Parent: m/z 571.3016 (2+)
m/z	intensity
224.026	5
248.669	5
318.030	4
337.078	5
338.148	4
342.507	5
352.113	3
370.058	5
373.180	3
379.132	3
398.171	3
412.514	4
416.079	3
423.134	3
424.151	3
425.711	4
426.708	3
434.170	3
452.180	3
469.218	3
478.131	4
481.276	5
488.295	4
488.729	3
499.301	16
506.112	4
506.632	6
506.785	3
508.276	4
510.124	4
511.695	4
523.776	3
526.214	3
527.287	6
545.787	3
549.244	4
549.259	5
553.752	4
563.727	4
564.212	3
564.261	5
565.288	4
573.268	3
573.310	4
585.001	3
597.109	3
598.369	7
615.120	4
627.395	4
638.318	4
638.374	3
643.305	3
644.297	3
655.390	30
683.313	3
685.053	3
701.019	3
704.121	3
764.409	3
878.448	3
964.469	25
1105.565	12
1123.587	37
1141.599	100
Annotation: {"y5": 499.301, "y6 +V": 598.369, "y7 +G": 655.390, "y10^2 +NDK": 506.785, "b6": 643.305, "b9-H2O": 878.448, "precursor": 1141.599}
Ranking:
1. ENDKGVGPVAR	90%
PTMs: none
Elemental formula: C47H80N16O17
Mass error: -0.1 ppm
Cleavages seen: 4 of 10
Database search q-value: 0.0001
Protein match: Transcriptional regulator, GntR family (BruAb2_1014, F8WJU3)

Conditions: Taxon: Brucella abortus. The study characterises Mpc, a lipid transport complex with homology to the Mla and Pqi systems, in Brucella abortus, looking at its roles in envelope stress tolerance, macrophage survival and outer membrane vesicle lipid composition. This proteomics dataset is a Strep-tag pull-down of MpcA from a strain carrying chromosomal MpcA-StrepTag, used to identify its interaction partners. Experimental condition: material: cell lysate; extract: Strep-tag affinity pull-down of MpcA (MagStrep XT beads). Proteolytic enzyme: trypsin. The instrument used was timsTOF Pro.